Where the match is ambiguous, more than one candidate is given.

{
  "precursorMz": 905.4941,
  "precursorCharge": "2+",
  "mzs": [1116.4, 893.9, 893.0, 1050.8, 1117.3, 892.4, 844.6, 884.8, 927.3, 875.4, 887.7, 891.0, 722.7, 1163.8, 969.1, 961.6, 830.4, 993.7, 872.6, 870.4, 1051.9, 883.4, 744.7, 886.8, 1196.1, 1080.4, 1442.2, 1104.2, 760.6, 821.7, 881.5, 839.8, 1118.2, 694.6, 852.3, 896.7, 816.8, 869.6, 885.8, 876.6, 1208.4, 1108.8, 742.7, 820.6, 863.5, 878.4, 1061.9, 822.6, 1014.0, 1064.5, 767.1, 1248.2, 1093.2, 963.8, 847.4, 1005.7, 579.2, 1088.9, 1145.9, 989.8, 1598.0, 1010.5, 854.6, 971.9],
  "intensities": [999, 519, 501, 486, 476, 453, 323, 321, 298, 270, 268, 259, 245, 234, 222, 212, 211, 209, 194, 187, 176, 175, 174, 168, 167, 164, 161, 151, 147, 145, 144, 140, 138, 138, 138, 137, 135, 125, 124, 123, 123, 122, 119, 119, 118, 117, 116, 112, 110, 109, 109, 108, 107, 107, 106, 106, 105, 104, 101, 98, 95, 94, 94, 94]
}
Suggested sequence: LVGVDYLSAAVYEALAR, probability 99%
PTMs: none | Chemical formula: C83H132N20O25 | Monoisotopic mass: 1808.9672 Da | Error: +3.5 ppm | Bond coverage: 7 of 16 | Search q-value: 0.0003 | Measured neutral mass: 1808.974 Da | Residues whose order the peaks leave open: L1-V2, G3-Y6, Y12-R17
Peak annotations: 722.7 = y6 | 742.7 = b7-H2O | 760.6 = b7 | 821.7 = y7 | 892.4 = y8 | 896.7 = p-H2O++ | 963.8 = y9 | 989.8 = b10 | 1050.8 = y10 | 1051.9 = y10 M+1 | 1088.9 = b11 | 1163.8 = y11 | 1598.0 = y15

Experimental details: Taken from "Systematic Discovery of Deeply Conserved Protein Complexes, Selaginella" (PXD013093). The sample originates from Selaginella moellendorffii. Sample conditions: run type: fraction series; material: green tissue; extract: native protein extract, size exclusion chromatography; fraction: SEC fraction 06. Cleaved with trypsin. Acquisition was done on Orbitrap Fusion Lumos. Expect fragment mass errors of up to 0.5 m/z.